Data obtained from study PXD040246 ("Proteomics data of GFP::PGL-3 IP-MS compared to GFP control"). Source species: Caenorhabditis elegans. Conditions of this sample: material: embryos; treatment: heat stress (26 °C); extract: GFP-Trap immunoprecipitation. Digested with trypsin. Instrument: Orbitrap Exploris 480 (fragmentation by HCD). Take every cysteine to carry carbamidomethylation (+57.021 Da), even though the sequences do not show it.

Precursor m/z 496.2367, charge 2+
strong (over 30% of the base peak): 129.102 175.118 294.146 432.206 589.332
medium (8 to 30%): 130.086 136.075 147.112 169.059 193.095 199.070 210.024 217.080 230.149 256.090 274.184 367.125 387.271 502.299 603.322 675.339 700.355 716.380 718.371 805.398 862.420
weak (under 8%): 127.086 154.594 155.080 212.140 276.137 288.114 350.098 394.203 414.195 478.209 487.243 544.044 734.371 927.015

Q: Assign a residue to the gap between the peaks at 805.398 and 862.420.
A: Peak-to-peak difference 57.022; matches glycine (G), residue mass 57.021.

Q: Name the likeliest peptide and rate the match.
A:
1. EGSESDLVR | 99%

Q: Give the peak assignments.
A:
169.059	b2-H2O
175.118	y1
256.090	b3-H2O
274.184	y2
387.271	y3
394.203	y7-H2O++
487.243	precursor-H2O++
502.299	y4
589.332	y5
700.355	y6-H2O
718.371	y6
805.398	y7
862.420	y8

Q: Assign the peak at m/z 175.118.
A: m/z 175.118 is labelled y1, which refers to the last residue (R), charge 1+.

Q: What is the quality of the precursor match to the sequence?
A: The expected m/z is 496.2382, making the error -3.0 ppm.

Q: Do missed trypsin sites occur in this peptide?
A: It has none.

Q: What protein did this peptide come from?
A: SNF-related serine/threonine-protein kinase (CELE_ZK524.4, G5EFV2), residues 502 to 510.